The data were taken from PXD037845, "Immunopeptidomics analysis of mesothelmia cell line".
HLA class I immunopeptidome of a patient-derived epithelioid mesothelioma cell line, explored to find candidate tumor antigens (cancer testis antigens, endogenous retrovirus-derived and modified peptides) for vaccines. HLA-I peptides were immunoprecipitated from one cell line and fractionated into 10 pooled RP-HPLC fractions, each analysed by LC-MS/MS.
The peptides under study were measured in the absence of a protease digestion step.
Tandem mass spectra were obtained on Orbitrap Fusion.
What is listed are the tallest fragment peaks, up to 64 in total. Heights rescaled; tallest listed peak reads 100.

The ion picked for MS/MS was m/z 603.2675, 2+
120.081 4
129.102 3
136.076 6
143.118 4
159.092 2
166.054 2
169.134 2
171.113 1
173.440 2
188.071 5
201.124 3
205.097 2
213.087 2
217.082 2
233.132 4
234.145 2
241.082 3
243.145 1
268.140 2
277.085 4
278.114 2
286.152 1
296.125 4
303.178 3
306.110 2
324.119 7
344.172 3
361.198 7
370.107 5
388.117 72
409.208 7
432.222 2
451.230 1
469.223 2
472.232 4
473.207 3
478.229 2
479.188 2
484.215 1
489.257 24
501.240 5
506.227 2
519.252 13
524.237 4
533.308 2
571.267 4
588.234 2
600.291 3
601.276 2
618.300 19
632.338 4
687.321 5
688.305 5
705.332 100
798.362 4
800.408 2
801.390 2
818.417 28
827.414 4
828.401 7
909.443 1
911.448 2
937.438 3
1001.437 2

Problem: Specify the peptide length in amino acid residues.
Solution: Length: 9 residues.

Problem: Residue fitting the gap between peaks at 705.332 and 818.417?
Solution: The difference is 113.085, which corresponds to leucine or isoleucine (L/I), residue mass 113.084.

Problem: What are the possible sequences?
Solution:
* [Gln->pyro-Glu]-QEM[Oxidation]ISEQRW | 99%

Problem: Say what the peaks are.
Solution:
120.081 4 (none)
129.102 3 (none)
136.076 6 (none)
143.118 4 (none)
159.092 2 (Imm-W)
166.054 2 (none)
169.134 2 (none)
171.113 1 (none)
173.440 2 (none)
188.071 5 (none)
201.124 3 (int. IS)
205.097 2 (y(1))
213.087 2 (a(2))
217.082 2 (int. SE)
233.132 4 (none)
234.145 2 (none)
241.082 3 (b(2))
243.145 1 (none)
268.140 2 (none)
277.085 4 (int. EM[Oxidation])
278.114 2 (none)
286.152 1 (none)
296.125 4 (none)
303.178 3 (none)
306.110 2 (none)
324.119 7 (b(3)-CH4SO)
344.172 3 (y(2)-NH3)
361.198 7 (y(2))
370.107 5 (b(3)-H2O)
388.117 72 (b(3))
409.208 7 (none)
432.222 2 (none)
451.230 1 (none)
469.223 2 (none)
472.232 4 (y(3)-NH3)
473.207 3 (none)
478.229 2 (none)
479.188 2 (none)
484.215 1 (none)
489.257 24 (y(3))
501.240 5 (int. SEQR)
506.227 2 (none)
519.252 13 (none)
524.237 4 (b(5)-CH4SO)
533.308 2 (none)
571.267 4 (precursor-CH4SO++)
588.234 2 (b(5))
600.291 3 (y(4)-H2O)
601.276 2 (y(4)-NH3)
618.300 19 (y(4))
632.338 4 (none)
687.321 5 (y(5)-H2O)
688.305 5 (y(5)-NH3)
705.332 100 (y(5))
798.362 4 (none)
800.408 2 (y(6)-H2O)
801.390 2 (y(6)-NH3)
818.417 28 (y(6))
827.414 4 (none)
828.401 7 (none)
909.443 1 (none)
911.448 2 (none)
937.438 3 (b(8)-CH4SO)
1001.437 2 (b(8))

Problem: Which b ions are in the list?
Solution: b2, b3, b5 and b8.